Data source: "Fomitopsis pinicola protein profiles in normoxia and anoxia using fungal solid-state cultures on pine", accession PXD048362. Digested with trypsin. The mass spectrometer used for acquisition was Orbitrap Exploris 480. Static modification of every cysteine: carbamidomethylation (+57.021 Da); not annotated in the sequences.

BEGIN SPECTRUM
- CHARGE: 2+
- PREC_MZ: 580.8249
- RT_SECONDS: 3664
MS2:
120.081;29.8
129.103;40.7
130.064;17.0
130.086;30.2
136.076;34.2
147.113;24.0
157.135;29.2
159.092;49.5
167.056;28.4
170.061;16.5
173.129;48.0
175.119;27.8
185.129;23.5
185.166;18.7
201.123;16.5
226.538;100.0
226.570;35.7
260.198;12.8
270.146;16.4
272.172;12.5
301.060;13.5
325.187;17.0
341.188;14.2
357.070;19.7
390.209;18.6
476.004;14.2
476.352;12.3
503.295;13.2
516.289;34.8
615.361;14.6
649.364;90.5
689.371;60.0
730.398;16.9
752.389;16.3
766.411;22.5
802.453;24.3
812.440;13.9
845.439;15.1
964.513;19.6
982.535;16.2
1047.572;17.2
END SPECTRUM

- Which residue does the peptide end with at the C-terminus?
  Arginine, symbol R.

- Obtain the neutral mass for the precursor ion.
  First m/z − 1.00728, then × 2: 1159.635 Da.

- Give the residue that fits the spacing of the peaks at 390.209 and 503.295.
  The difference is 113.086, which corresponds to leucine or isoleucine (L/I), residue mass 113.084.

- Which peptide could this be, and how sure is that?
  LSSAIWLAGSR
Confidence in the match: 0.99

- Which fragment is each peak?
  imm(W) 159.092
a2 173.129
y1 175.119
b2 201.123
b3-18 270.146
y4 390.209
y5 503.295
y6 689.371
y7 802.453

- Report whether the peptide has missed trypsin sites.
  No site was missed.